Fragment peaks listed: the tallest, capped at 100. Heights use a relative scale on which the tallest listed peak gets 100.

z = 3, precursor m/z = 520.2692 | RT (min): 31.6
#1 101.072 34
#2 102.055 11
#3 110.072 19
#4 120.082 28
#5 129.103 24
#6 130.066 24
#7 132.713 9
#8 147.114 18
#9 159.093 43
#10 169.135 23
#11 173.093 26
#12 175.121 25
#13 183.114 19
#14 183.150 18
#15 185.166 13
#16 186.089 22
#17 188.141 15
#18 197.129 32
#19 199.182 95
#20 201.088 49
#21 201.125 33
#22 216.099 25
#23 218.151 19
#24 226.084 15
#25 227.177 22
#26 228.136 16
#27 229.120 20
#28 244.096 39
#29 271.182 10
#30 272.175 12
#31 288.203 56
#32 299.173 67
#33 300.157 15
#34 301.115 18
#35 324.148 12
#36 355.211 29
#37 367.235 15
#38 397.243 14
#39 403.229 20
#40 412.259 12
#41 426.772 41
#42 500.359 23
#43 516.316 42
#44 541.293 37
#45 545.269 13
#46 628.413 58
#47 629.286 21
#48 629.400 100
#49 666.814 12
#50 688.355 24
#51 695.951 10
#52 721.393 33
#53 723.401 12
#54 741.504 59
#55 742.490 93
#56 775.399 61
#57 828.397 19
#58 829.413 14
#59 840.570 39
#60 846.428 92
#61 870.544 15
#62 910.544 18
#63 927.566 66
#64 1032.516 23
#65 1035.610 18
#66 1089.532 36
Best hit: IINEGWASFWHAK - 99%
Mods: none | Mass error: +8.3 ppm | Share of listed intensity explained: 34% | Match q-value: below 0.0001 | Observed mass: 1557.786 Da
Fragment matches:
  102.055 imm(E)
  110.072 imm(H)
  120.082 imm(F)
  129.103 y1-18
  147.114 y1
  159.093 imm(W)
  199.182 a2
  201.125 y2-17
  218.151 y2
  227.177 b2
  301.115 internal NEG
  355.211 y3
  541.293 y4
  545.269 y9^2
  666.814 y11^2
  688.355 y5
  775.399 y6
  829.413 y7-17
  846.428 y7
  1032.516 y8
  1089.532 y9
Probable second peptide in the scan: LGQILLDLR, charge 2, m/z 520.83; its peaks: y1 175.121, y2 288.203, b3 299.173, y3 403.229, b4 412.259, y4 516.316, y5 629.400, y6 742.490, y7 870.544, y8 927.566

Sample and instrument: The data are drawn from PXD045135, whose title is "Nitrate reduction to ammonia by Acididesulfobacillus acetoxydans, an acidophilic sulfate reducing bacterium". Sample organism: Acididesulfobacillus acetoxydans. Recorded for this sample: strain: DSM 29876; material: cells; medium: anoxic basal medium with glycerol and yeast extract; time: mid-exponential phase; treatment: nitrate as electron acceptor (20 mM nitrate). Cleaved with trypsin. Mass spectrometer Orbitrap Exploris 480, fragmentation HCD.